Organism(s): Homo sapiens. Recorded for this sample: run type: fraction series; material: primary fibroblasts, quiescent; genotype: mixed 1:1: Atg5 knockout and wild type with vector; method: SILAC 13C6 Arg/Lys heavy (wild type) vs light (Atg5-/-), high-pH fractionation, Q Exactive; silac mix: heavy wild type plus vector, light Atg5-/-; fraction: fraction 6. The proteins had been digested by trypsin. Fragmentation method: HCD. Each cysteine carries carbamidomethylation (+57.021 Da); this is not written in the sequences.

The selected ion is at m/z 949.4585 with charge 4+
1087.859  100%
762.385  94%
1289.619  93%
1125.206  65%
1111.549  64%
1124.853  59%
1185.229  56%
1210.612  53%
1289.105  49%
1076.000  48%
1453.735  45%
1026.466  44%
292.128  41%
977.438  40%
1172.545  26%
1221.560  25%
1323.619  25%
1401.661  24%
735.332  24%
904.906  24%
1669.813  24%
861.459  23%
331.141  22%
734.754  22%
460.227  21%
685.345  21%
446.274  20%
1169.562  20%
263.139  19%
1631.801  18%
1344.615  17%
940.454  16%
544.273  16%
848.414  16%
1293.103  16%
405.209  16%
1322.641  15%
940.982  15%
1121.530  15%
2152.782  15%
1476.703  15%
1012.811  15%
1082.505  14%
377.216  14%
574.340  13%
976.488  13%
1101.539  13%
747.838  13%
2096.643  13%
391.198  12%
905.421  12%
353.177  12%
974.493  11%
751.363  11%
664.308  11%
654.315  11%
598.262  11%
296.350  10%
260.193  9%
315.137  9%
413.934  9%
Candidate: AAVYQ(+0.98)PQPHPQPPPYGHCVTDSGVVYSVGMQWLK
Conf.: possible, 40%
Lower-ranked matches: AAVYQPQ(+0.98)PHPQPPPYGHCVTDSGVVYSVGMQWLK (unlikely, 30%); AAVYQPQPHPQPPPYGHCVTDSGVVYSVGMQWLK picked at isotope +1 (unlikely, 15%); AAVYQPQPHPQ(+0.98)PPPYGHCVTDSGVVYSVGMQWLK (unlikely, 5%)
Taxon: Homo sapiens
Neutral mass: 3793.805 Da
Fragment ions for the leading candidate: y2 260.193, y3 446.274, y4 574.340, y6 762.385, y7 861.459, y9 1111.549, y10 1210.612, y13 1453.735, y15 1669.813, y23 2+ 1289.105, y25 2+ 1401.661, y27 3+ 1012.811, y29 3+ 1087.859, y31 3+ 1185.229, b4 405.209, b24 2+ 1293.103, y24-NH3 2+ 1344.615, a4 377.216, internal PQPH 460.227